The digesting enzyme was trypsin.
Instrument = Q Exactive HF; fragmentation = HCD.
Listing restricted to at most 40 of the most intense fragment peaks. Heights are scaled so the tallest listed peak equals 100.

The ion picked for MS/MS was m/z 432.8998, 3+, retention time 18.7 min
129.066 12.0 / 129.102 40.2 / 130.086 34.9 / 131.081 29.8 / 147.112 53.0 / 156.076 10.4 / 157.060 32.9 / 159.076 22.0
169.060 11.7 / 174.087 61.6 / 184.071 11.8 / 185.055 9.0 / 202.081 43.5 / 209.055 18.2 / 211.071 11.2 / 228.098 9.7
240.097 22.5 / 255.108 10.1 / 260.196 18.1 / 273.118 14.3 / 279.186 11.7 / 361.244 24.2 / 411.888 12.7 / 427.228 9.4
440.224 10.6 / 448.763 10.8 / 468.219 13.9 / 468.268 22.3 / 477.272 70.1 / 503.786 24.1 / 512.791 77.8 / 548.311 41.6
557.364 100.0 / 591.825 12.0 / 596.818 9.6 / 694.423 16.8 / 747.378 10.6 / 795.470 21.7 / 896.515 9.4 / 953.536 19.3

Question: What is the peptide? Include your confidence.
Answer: NSAAGTTHPVTLK
Estimated probability: 0.99
Alternatives: none close

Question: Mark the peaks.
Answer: 129.066 internal-AG, 129.102 y1-H2O, 130.086 y1-NH3, 131.081 internal-SA-CO, 147.112 y1, 159.076 internal-SA, 174.087 a2, 184.071 b2-H2O, 185.055 b2-NH3, 202.081 b2, 255.108 b3-H2O, 260.196 y2, 273.118 b3, 279.186 y5++, 361.244 y3, 427.228 parent-NH3+++, 448.763 y8++, 468.268 y9-H2O++, 477.272 y9++, 503.786 y10-H2O++, 512.791 y10++, 548.311 y11++, 557.364 y5, 591.825 y12++, 694.423 y6, 795.470 y7, 896.515 y8, 953.536 y9